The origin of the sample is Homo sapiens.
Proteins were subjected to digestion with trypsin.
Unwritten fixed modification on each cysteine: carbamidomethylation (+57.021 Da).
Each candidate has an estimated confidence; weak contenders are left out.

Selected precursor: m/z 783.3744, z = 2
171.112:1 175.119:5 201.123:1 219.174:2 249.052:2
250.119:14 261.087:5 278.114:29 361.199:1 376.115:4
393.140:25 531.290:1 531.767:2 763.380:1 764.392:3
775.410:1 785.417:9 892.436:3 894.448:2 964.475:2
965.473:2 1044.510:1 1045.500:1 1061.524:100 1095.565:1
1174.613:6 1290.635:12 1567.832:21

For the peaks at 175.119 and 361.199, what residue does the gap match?
A difference of 186.080 is observed; it matches tryptophan (W), residue mass 186.079.

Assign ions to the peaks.
175.119 is y1, 361.199 is y2, 892.436 is y7, 278.114 is b2, 393.140 is b3, 261.087 is b2-NH3, 376.115 is b3-NH3, 250.119 is a2

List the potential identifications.
NYDIPAEMTGLWR
Chance of being right: 99%

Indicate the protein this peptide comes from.
Chloride intracellular channel protein 5 (CLIC5, Q9NZA1), residues 363 to 375.

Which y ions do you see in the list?
y1, y2 and y7.